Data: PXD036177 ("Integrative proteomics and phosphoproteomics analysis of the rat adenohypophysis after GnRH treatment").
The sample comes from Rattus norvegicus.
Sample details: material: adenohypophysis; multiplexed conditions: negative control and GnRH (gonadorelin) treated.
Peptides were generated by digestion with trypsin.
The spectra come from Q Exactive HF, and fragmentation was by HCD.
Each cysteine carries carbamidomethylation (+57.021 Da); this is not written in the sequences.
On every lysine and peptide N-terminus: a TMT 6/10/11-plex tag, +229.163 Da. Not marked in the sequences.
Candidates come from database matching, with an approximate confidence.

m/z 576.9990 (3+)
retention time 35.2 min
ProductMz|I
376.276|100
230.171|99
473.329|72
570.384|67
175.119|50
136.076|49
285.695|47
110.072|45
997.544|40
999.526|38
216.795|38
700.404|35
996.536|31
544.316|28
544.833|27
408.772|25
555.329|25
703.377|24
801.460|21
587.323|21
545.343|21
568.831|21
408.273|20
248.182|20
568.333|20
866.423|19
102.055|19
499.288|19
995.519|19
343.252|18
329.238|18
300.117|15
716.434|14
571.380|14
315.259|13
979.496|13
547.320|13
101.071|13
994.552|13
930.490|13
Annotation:
mz,ion
376.276,y1
473.329,y2
570.384,y3
285.695,y3++
329.238,b1
587.323,b3
700.404,b4
801.460,b5
930.490,b6
999.526,b7-H2O
102.055,Imm-E
230.171,whole tag
Candidate sequences: {"VEELTESAAPPK": "99%"}
PTMs: only the fixed ones | Elemental formula: C71[13C]8H131N15[15N]2O25 | Theoretical neutral mass: 1727.9711 Da | Error: +2.3 ppm | Matched intensity: 45% | Bonds covered: 8 of 11 | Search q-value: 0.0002 | From protein: Uncharacterized protein RGD1308601_predicted (Ark2n, A6KMV4) | Species: Rattus norvegicus | Neutral mass: 1727.975 Da | Order not shown by the fragments: S7-A9